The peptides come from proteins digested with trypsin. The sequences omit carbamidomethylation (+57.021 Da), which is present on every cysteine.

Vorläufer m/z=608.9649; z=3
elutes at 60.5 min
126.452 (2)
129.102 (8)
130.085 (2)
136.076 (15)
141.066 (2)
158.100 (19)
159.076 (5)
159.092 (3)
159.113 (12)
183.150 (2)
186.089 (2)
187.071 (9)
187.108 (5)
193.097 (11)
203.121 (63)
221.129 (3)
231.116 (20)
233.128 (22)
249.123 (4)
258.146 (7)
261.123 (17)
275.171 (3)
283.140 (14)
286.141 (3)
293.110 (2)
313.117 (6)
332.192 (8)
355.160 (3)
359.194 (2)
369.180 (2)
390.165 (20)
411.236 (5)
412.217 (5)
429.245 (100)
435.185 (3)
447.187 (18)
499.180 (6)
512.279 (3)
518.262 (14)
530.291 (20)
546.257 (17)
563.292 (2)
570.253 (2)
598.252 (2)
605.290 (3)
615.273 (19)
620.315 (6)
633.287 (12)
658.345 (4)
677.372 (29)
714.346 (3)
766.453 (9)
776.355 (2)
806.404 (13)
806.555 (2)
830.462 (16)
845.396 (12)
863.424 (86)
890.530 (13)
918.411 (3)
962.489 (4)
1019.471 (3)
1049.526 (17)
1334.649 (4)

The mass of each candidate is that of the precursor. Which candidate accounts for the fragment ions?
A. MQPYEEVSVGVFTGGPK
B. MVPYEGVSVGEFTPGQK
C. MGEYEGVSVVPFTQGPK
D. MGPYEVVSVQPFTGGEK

B: MVPYEGVSVGEFTPGQK. Matched ions (b and y): 0 for A, 12 for B, 3 for C and 5 for D.

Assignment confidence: almost certain
Peak assignments: 129.102 [y1-H2O]; 130.085 [y1-NH3]; 136.076 [immonium Y]; 159.076 [EG-CO internal]; 159.113 [VS-CO internal]; 187.071 [EG internal]; 187.108 [VS internal]; 203.121 [a2]; 221.129 [FT-CO internal]; 231.116 [b2]; 233.128 [PY-CO internal]; 249.123 [FT internal]; 258.146 [y2-NH3]; 261.123 [PY internal]; 275.171 [y2]; 283.140 [PGQ internal]; 286.141 [EGV internal]; 293.110 [YE internal]; 332.192 [y3]; 390.165 [PYE internal]; 411.236 [y4-H2O]; 412.217 [y4-NH3]; 429.245 [y4]; 435.185 [GEFT internal]; 447.187 [PYEG internal]; 512.279 [y5-H2O]; 530.291 [y5]; 546.257 [PYEGV internal]; 633.287 [PYEGVS internal]; 776.355 [b7]; 806.404 [y7]; 863.424 [y8]; 962.489 [y9]; 1019.471 [b10]; 1049.526 [y10]; 1334.649 [y13]